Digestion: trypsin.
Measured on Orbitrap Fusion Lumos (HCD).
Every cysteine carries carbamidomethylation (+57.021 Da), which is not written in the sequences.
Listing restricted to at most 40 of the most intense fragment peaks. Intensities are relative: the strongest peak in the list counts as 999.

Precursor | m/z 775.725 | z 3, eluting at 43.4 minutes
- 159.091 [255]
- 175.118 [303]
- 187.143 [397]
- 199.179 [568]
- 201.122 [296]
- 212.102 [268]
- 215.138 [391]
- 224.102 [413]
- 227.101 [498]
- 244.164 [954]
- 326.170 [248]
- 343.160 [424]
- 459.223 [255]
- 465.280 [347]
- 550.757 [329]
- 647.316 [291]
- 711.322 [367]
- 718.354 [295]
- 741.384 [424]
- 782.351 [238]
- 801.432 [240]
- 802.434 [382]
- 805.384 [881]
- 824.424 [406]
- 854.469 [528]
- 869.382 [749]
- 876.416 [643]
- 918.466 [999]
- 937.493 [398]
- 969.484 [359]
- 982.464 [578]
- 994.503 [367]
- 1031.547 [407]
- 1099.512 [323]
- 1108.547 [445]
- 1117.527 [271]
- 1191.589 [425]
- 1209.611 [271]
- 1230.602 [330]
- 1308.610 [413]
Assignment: YAGKDQVNPGSLILSAEM(+15.99)M(+15.99)LR
Estimated confidence: good
PTMs: oxidation on M18 and oxidation on M19
Molecular formula: C99H165N27O33S2
Intensity explained: 42%
Backbone bonds with an ion: 7 of 20
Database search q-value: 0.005
Precursor neutral mass: 2324.153 Da
Annotated peaks: 175.12 = y1, 343.16 = DQV internal, 550.76 = b11-NH3++, 647.32 = y5-CH4SO, 718.35 = y6-CH4SO, 782.35 = y6, 805.38 = y7-CH4SO, 869.38 = y7, 876.42 = b8, 918.47 = y8-CH4SO, 982.46 = y8, 1031.55 = y9-CH4SO, 1099.51 = b11-H2O, 1117.53 = b11, 1230.60 = b12